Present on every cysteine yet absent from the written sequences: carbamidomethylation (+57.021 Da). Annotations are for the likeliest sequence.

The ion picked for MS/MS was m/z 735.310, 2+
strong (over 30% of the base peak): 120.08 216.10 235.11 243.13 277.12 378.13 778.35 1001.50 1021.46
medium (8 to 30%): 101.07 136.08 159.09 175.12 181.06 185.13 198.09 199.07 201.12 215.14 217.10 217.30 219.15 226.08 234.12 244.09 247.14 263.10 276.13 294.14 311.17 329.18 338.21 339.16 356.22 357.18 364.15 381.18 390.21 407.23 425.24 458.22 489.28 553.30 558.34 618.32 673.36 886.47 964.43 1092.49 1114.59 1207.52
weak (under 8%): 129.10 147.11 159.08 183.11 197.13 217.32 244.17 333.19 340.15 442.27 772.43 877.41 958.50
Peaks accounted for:
  175.12 y1 +R
  333.19 y3 +AS
  390.21 y4 +G
  489.28 y5 +V
  618.32 y6 +E
  778.35 y7 +C
  964.43 y8 +W
  1021.46 y9 +G
  1092.49 y10 +A
  1207.52 y11 +D
  263.10 b2 +N[+0.9840]F
  378.13 b3 +D
  235.11 a2
  198.09 int. GAS-H2O
  216.10 int. GAS
  244.09 int. DAG
  357.18 int. EVGA
  120.08 Imm-F
  159.09 Imm-W
Candidate peptides:
1) N[+0.9840]FDAGWCEVGASR 0.98
Modifications: deamidation on N1
Backbone bonds with an ion: 10 of 12
Protein match: Carboxypeptidase B (Cpb1, B2RS76)
Location: 251-263
Taxon: Mus musculus
Precursor neutral mass: 1468.605 Da

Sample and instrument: The study's record names Homo sapiens and Mus musculus. Proteins were cut into peptides with trypsin. Fragmentation method: HCD.